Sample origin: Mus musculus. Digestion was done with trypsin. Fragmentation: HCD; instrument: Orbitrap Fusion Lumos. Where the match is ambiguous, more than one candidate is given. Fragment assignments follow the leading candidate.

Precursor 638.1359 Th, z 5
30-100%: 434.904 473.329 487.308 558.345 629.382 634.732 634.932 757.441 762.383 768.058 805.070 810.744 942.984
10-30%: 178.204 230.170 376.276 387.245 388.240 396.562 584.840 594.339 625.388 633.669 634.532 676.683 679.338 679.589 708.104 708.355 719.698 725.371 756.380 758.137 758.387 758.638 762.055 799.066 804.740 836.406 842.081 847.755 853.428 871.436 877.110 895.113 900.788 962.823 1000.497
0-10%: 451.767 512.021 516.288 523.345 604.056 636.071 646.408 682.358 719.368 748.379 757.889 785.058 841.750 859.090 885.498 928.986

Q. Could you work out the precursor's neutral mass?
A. First m/z − 1.00728, then × 5: 3185.643 Da.

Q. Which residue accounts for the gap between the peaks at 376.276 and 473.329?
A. The gap equals 97.053 and corresponds to proline (P), which has a residue mass of 97.053.

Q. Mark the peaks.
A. 376.276 y1 | 473.329 y2 | 387.245 y5(2+) | 451.767 y6(2+) | 516.288 y7(2+) | 594.339 y8(2+) | 396.562 y8(3+) | 434.904 y9(3+) | 682.358 y15(3+) | 725.371 y16(3+) | 768.058 y17(3+) | 810.744 y18(3+) | 877.110 y20(3+) | 900.788 y21(3+) | 962.823 y23(3+) | 388.240 b2 | 487.308 b3 | 558.345 b4 | 629.382 b5 | 757.441 b6 | 885.498 b7 | 942.984 b15(2+) | 1000.497 b16(2+) | 719.368 b17(3+) | 762.383 b18(3+) | 634.532 p-H2O(5+) | 634.732 p-NH3(5+) | 230.170 tag ion | 634.932 p-NH3(5+) M+1

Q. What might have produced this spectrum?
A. [TMT6plex]-ASVAAQQQEETQRVEDREEGSRPK[TMT6plex], confident

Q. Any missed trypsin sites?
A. Total missed: 2 (after R13 and R17).